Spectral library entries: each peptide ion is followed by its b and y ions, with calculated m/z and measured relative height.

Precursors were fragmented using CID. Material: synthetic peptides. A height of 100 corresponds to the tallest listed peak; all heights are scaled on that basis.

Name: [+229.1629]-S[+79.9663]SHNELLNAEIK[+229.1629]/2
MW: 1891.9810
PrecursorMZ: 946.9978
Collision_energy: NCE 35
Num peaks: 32
376.276 100 y1
397.169 14 b1
458.787 5 y6++
484.201 3 b2
489.360 59 y2
515.329 4 y7++
545.760 9 b7++
602.782 51 b8++
618.402 35 y3
621.260 15 b3
636.872 2 y9++
638.300 6 b9++
689.440 39 y4
702.822 12 b10++
705.401 15 y10++
735.302 21 b4
748.917 6 y11++
759.364 82 b11++
803.482 87 y5
864.345 30 b5
916.567 69 y6
977.429 22 b6
1029.651 67 y7
1090.513 33 b7
1158.693 31 y8
1204.556 14 b8
1272.736 43 y9
1275.593 18 b9
1404.636 25 b10
1409.795 25 y10
1496.827 33 y11
1517.720 28 b11

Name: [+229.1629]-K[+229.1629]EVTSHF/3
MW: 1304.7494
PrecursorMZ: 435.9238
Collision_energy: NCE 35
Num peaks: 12
166.086 9 y1
294.218 2 b1++
303.145 4 y2
358.739 7 b2++
360.172 4 y6++
390.177 2 y3
408.273 5 b3++
458.797 19 b4++
502.313 100 b5++
570.843 36 b6++
590.293 1 y5
716.471 1 b2

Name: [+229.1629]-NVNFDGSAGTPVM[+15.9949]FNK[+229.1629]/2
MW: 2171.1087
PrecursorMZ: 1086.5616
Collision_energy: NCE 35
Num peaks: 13
376.276 15 y1
637.387 15 y3
704.393 15 b4
784.422 8 y4
819.420 100 b5
963.473 15 b7
980.544 31 y6
1034.510 23 b8
1138.613 8 y8
1192.580 23 b10
1289.632 23 b11
1353.703 31 y11
1468.730 8 y12

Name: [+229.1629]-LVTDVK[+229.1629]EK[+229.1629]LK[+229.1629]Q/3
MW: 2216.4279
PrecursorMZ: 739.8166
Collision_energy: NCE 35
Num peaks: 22
343.254 11 b1
442.323 9 b2
487.842 10 y4++
504.334 5 y2
552.363 2 y5++
557.865 5 b6++
617.418 9 y3
622.387 9 b7++
658.397 47 b4
730.992 86 y6++
757.466 2 b5
780.526 100 y7++
801.016 10 b8++
838.040 8 y8++
857.558 5 b9++
888.564 18 y9++
938.098 30 y10++
974.676 5 y4
1036.187 3 b10++
1103.719 4 y5
1114.724 2 b6
1243.766 3 b7

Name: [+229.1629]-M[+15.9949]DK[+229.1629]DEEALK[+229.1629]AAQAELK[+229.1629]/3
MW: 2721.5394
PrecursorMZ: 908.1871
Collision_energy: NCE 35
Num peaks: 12
376.276 50 y1
489.360 25 y2
689.440 25 y4
750.979 25 y10++
817.498 25 y5
880.022 100 y12++
959.572 50 y7
964.517 25 b4
1017.561 25 b12++
1116.164 25 y14++
1117.601 50 b14++
1173.678 25 y15++

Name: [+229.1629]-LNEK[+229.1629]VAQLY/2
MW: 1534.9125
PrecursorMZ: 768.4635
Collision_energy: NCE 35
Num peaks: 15
343.254 3 b1
457.297 3 b2
472.302 7 b4++
521.837 15 b5++
557.355 22 b6++
586.340 6 b3
621.385 100 b7++
677.927 67 b8++
943.598 2 b4
950.587 6 y6
1042.666 3 b5
1079.630 2 y7
1113.703 5 b6
1193.673 6 y8
1241.762 1 b7

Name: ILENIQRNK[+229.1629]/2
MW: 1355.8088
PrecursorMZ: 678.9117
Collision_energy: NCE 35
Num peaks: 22
227.175 3 b2
356.218 3 b3
376.276 26 y1
387.743 6 y4++
434.256 1 b7++
444.285 8 y5++
470.261 6 b4
490.319 33 y2
491.277 7 b8++
501.306 100 y6++
565.828 19 y7++
583.345 14 b5
622.370 33 y8++
646.420 40 y3
711.404 2 b6
774.478 10 y4
867.505 14 b7
887.562 3 y5
981.548 10 b8
1001.605 4 y6
1130.648 8 y7
1243.732 4 y8

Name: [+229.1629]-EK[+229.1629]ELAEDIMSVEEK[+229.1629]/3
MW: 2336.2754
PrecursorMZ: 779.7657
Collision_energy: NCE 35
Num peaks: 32
359.213 1 b1
376.276 11 y1
423.260 6 b3++
479.802 5 b4++
505.318 14 y2
515.321 6 b5++
579.842 10 b6++
590.310 2 y8++
634.361 29 y3
637.356 100 b7++
693.898 39 b8++
716.471 1 b2
733.429 14 y4
746.892 1 y11++
759.418 26 b9++
802.934 15 b10++
820.461 27 y5
845.513 2 b3
852.468 8 b11++
916.989 17 b12++
951.502 18 y6
958.597 1 b4
981.511 10 b13++
990.042 3 y13++
1029.635 1 b5
1064.586 12 y7
1158.677 1 b6
1179.613 3 y8
1273.704 2 b7
1308.655 1 y9
1379.693 1 y10
1386.788 2 b8

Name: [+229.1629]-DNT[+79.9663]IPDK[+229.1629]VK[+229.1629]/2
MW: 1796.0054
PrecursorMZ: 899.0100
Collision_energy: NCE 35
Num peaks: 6
726.915 1 y8++
832.602 5 y3
850.391 100 b5
965.418 2 b6
1044.682 9 y5
1157.766 3 y6

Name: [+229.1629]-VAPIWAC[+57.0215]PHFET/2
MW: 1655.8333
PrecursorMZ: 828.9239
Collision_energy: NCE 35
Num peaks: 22
329.239 4 b1
396.177 2 y3
400.276 8 b2
497.328 2 b3
533.235 4 y4
580.763 4 y9++
610.413 13 b4
630.288 25 y5
631.339 59 b9++
664.808 1 y11++
704.873 44 b10++
769.395 100 b11++
790.319 12 y6
796.492 18 b5
861.356 8 y7
867.529 19 b6
1027.560 61 b7
1047.435 7 y8
1160.519 3 y9
1257.572 5 y10
1261.671 3 b9
1328.609 5 y11

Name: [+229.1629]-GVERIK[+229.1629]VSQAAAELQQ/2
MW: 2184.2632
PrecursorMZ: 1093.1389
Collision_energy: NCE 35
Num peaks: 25
515.303 3 b3
664.427 2 b8++
671.404 3 b4
728.456 8 b9++
763.975 15 b10++
784.488 2 b5
799.493 21 b11++
835.012 20 b12++
835.991 13 y13++
899.533 100 b13++
956.075 30 b14++
1020.104 68 b15++
1141.746 6 b6
1240.814 8 b7
1327.846 2 b8
1401.790 2 y11
1455.905 3 b9
1514.874 1 y12
1526.942 5 b10
1597.979 4 b11
1669.016 4 b12
1670.975 2 y13
1798.059 5 b13
1800.018 1 y14
1911.143 3 b14

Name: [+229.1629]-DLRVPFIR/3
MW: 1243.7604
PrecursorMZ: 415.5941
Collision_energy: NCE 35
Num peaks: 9
175.119 2 y1
266.666 1 y4++
307.695 5 b3++
345.197 41 b1
450.793 100 y7++
479.290 3 b6++
532.324 4 y4
535.832 3 b7++
631.393 2 y5

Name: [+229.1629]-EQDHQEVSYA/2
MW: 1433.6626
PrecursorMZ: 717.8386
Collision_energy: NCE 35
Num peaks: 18
253.118 3 y2
340.150 3 y3
359.213 3 b1
434.212 22 b5++
439.219 3 y4
487.271 1 b2
498.733 100 b6++
548.267 86 b7++
568.261 3 y5
591.783 79 b8++
602.298 14 b3
673.315 25 b9++
696.320 8 y6
739.357 20 b4
833.379 4 y7
867.416 12 b5
996.458 8 b6
1095.527 4 b7

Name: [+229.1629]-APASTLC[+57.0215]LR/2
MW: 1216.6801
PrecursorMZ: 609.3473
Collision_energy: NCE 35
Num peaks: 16
175.119 2 y1
288.203 2 y2
301.207 38 b1
448.234 1 y3
459.247 2 y8++
469.297 4 b3
556.329 4 b4
561.318 1 y4
657.377 7 b5
662.365 2 y5
749.397 4 y6
770.461 12 b6
820.435 2 y7
917.487 100 y8
930.492 10 b7
1043.576 7 b8